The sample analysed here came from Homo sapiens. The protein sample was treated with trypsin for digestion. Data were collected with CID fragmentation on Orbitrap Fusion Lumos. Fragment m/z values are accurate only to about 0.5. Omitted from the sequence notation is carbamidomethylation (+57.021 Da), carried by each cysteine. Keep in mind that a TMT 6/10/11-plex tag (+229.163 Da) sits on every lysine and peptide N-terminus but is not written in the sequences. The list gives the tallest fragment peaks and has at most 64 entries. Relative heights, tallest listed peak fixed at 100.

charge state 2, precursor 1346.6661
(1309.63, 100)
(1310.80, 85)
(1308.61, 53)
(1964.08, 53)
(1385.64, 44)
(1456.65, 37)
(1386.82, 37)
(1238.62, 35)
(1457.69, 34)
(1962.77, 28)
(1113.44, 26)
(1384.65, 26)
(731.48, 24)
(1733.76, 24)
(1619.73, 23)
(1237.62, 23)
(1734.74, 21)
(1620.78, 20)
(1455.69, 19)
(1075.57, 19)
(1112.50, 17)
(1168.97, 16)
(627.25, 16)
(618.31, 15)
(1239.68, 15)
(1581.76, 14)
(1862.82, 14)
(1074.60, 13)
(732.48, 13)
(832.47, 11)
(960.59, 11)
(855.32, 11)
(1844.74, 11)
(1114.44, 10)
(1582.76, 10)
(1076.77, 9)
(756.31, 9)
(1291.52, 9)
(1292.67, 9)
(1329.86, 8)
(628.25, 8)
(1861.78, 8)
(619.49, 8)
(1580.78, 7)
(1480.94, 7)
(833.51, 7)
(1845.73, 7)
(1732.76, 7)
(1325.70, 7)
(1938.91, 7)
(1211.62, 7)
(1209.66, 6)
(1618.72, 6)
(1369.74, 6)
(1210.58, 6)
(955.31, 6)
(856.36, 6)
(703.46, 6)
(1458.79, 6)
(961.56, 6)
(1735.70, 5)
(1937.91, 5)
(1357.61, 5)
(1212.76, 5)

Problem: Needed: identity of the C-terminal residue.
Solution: Residue: arginine (R).

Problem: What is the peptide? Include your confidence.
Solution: QPYITQNYFPVGTVVEYECR (confidence 99%)

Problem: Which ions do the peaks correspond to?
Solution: {"b3": 618.31, "b3 isotope": 619.49, "y4": 627.25, "y4 isotope": 628.25, "a4": 703.46, "b4": 731.48, "b4 isotope": 732.48, "y5": 756.31, "b5": 832.47, "b5 isotope": 833.51, "y6": 855.32, "y6 isotope": 856.36, "b6": 960.59, "b6 isotope": 961.56, "b7": 1074.60, "y9": 1112.50, "a8": 1209.66, "y10": 1211.62, "y10 isotope": 1212.76, "b8": 1237.62, "y11-NH3": 1291.52, "y11-NH3 isotope": 1292.67, "y11": 1308.61, "b9": 1384.65, "y12": 1455.69, "b11": 1580.78, "y13": 1618.72, "b12-H2O": 1619.73, "y14": 1732.76}

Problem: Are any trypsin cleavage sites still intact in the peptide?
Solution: No site was missed.

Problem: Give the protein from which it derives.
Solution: Complement decay-accelerating factor (CD55, P08174), residues 111 to 130.